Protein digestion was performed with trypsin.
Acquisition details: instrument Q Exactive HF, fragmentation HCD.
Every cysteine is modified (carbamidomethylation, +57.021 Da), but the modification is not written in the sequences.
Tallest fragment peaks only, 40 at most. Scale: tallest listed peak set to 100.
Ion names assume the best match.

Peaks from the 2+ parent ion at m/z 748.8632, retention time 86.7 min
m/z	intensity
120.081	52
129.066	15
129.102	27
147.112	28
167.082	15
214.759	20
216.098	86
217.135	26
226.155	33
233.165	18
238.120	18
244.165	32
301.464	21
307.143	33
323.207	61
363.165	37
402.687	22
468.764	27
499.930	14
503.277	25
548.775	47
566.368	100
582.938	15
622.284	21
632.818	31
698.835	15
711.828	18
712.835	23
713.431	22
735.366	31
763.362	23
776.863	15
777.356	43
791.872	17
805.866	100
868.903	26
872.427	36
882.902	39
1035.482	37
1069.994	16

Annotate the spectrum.
y1 (147.112) | y2 (307.143) | y5 (622.284) | y6 (735.366) | y7 (872.427) | y8 (1035.482) | b2 (216.098) | b3 (363.165) | y1-H2O (129.102) | imm F (120.081)

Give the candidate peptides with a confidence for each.
TNFVYHLSDLCK
Probability correct: 99%

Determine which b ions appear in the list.
b2 and b3.